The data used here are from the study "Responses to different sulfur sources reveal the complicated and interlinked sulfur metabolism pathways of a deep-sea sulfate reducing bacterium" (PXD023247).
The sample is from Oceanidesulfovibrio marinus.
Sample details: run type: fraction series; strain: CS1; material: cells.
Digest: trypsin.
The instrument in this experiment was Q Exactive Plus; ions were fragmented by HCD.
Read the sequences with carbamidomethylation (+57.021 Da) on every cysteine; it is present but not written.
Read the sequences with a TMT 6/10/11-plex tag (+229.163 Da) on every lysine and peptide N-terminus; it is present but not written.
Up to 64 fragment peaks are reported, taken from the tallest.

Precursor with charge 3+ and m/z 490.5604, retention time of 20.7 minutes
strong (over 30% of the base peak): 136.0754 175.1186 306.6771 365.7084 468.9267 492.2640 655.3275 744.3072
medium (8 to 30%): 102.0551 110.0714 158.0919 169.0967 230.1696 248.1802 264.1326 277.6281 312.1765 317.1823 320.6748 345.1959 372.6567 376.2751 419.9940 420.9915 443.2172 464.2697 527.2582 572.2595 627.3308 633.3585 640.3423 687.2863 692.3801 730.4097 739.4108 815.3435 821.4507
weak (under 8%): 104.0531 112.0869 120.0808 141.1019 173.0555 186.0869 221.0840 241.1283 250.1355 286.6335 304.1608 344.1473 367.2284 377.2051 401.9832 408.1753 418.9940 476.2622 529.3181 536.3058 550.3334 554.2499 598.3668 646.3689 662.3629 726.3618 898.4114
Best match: DFYAGDEMHR, 99%
Elemental formula: C61[13C]4H93N16[15N]O20S
Calculated mass: 1468.6608 Da
Precursor mass error: -1.0 ppm
Explained intensity: 57%
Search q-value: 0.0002
Protein's organism: Oceanidesulfovibrio marinus
Observed mass: 1468.659 Da
Ion assignments:
- imm(E), 102.06
- imm(M), 104.05
- imm(H), 110.07
- imm(R-17), 112.09
- imm(F), 120.08
- imm(Y), 136.08
- y(1)-17, 158.09
- internal GD, 173.06
- y(1), 175.12
- intact tag, 230.17
- y(4)-18^2, 277.63
- y(4)^2, 286.63
- y(2), 312.18
- y(5)^2, 344.15
- b(1), 345.20
- y(6)^2, 372.66
- y(7)^2, 408.18
- y(3), 443.22
- a(2), 464.27
- b(2), 492.26
- y(4)-18, 554.25
- y(4), 572.26
- a(3), 627.33
- b(3), 655.33
- y(5), 687.29
- b(4), 726.36
- y(6), 744.31
- y(7), 815.34
- b(6), 898.41
Likely interfering peptide: HCIVPPCK (3+), giving y(1) 376.28, b(2) 527.26, y(2) 536.31, y(3) 633.36, b(3) 640.34, y(4) 730.41, b(4) 739.41